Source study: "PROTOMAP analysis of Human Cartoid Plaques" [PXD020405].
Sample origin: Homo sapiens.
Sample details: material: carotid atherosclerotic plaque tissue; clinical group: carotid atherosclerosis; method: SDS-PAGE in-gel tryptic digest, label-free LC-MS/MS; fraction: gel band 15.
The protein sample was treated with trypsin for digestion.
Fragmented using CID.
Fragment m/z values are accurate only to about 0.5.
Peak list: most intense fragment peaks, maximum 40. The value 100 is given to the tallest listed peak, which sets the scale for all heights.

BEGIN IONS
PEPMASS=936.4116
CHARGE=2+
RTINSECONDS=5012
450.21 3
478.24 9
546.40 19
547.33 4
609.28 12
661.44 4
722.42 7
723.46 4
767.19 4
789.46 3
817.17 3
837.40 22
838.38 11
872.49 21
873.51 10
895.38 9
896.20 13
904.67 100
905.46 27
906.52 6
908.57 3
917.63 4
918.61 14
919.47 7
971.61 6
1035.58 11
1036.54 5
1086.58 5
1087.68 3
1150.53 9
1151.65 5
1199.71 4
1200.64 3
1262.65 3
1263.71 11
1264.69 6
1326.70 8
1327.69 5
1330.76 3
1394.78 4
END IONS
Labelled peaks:
- a4, 450.21
- b4, 478.24
- y4, 546.40
- y4 isotope, 547.33
- b5, 609.28
- y5, 661.44
- b6, 722.42
- y6, 789.46
- y13^2+, 817.17
- b7, 837.40
- b7 isotope, 838.38
- a8, 908.57
- b8-18 or y7-18, 918.61
- y8, 1035.58
- y8 isotope, 1036.54
- y9, 1150.53
- y9 isotope, 1151.65
- y10, 1263.71
- y10 isotope, 1264.69
- b11, 1326.70
- b11 isotope, 1327.69
- y11, 1394.78
Interpretation: [Gln->pyro-Glu]-QQTHMLDVM[Oxidation]QDHFSR - confident
PTMs: cyclisation to pyroglutamate on the N-terminus and oxidation on M9
Formula: C78H118N24O26S2
Theoretical neutral mass: 1870.8091 Da
Mass error: -0.2 ppm
Cleavages seen: 8 of 14
From protein: Clusterin (CLU, P10909)
Residues: 168-182
Taxon: Homo sapiens
Precursor neutral mass: 1870.809 Da
Order not shown by the fragments: Q1-Q2, T3-H4, V8-M9, H12-R15